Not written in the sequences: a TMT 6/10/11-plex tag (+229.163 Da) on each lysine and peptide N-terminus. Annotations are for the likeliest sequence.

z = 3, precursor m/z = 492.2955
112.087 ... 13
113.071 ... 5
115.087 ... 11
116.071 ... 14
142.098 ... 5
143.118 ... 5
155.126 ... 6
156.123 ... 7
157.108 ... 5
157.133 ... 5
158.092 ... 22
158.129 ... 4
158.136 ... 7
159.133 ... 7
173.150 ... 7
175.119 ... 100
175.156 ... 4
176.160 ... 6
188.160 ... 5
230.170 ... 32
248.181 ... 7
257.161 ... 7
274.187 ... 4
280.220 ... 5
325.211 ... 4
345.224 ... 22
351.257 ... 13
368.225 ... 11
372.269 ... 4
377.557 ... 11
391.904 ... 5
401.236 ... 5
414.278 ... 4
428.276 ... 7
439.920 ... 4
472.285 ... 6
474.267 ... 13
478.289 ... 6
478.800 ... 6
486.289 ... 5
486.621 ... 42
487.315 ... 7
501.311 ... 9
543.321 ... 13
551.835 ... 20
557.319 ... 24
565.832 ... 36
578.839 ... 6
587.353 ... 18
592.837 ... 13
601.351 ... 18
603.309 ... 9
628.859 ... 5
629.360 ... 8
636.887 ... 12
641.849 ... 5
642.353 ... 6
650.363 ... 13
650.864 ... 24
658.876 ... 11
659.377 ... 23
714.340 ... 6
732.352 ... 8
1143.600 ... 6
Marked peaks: 112.09 imm R-NH3; 157.11 y1-H2O+; 158.09 y1-NH3+; 175.12 y1+; 230.17 tag ion; 257.16 y2-NH3+; 274.19 y2+; 345.22 y3+; 372.27 b2++; 428.28 b3-NH3++; 474.27 y4+; 486.29 precursor-H2O+++; 486.62 precursor-NH3+++; 501.31 b4++; 557.32 b5-NH3++; 565.83 b5++; 592.84 b6-NH3++; 601.35 b6++; 603.31 y5+; 714.34 y6-H2O+; 732.35 y6+
Sequence: KREEEAVR, very strong, 99%
Formula: C57[13C]8H113N17[15N]2O19
Precursor mass error: -1.5 ppm
Matched intensity: 52%
Protein match: Cupin type-1 domain-containing protein (KIW84_024656, A0A9D5BCZ9)
Position in protein: 556-563
Taxon: Pisum sativum
Stretches of unproven order: K1-R2

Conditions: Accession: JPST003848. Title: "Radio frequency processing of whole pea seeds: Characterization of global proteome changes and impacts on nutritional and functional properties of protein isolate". This sample is of Lathyrus oleraceus subsp. oleraceus origin. Conditions of this sample: material: seed protein isolate. The sample was digested using trypsin. MS/MS on Q Exactive, fragmentation by HCD.